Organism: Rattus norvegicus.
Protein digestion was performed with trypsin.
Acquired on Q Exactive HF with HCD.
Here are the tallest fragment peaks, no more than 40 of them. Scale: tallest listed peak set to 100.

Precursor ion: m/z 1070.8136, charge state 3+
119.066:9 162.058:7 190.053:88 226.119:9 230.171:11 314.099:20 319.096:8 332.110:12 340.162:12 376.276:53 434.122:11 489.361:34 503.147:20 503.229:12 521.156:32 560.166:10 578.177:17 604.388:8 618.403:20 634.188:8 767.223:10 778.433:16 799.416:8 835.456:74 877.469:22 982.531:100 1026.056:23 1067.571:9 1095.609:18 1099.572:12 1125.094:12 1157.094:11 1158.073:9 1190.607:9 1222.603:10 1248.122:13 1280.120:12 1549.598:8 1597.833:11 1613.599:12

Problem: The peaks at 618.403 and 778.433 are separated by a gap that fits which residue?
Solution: The spacing of 160.030 matches cysteine (C) with carbamidomethylation, whose residue mass is 160.031.

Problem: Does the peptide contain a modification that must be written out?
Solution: Yes, it is modified: acetylation on the N-terminus, oxidation on M1, oxidation on M9, carbamidomethylation on C21 and a TMT 6/10/11-plex tag on K24.

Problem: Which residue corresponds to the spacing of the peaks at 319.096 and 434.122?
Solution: Observed difference: 115.026. Matching residue: aspartate (D). Residue mass: 115.027.

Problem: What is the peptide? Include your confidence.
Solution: [Acetyl]-M[Oxidation]EDSMDMDM[Oxidation]SPLRPQNYLFGC[Carbamidomethyl]ELK[TMT6plex] (near certain)

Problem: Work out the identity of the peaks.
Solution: 376.276 -> y1 +K[TMT6plex], 489.361 -> y2 +L, 618.403 -> y3 +E, 778.433 -> y4 +C[Carbamidomethyl], 835.456 -> y5 +G, 982.531 -> y6 +F, 1095.609 -> y7 +L, 1597.833 -> y11, 799.416 -> y11^2, 877.469 -> y12^2 +R, 1026.056 -> y15^2 +SPL, 1099.572 -> y16^2 +M[Oxidation], 1157.094 -> y17^2 +D, 1222.603 -> y18^2 +M, 1280.120 -> y19^2 +D, 190.053 -> b1 +[Acetyl]-M[Oxidation], 319.096 -> b2 +E, 434.122 -> b3 +D, 521.156 -> b4 +S, 767.223 -> b6 +MD, 1613.599 -> b13, 1067.571 -> y16-CH4SO^2, 1190.607 -> y18-CH4SO^2, 1248.122 -> y19-CH4SO^2, 503.147 -> b4-H2O, 634.188 -> b5-H2O, 1549.598 -> b13-CH4SO, 162.058 -> a1, 226.119 -> internal PQ, 314.099 -> internal EDS-H2O, 332.110 -> internal EDS, 340.162 -> internal PQN, 503.229 -> internal PQNY, 230.171 -> cleaved tag

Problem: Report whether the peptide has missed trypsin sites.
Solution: No site was missed.

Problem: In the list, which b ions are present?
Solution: b1, b2, b3, b4, b6 and b13.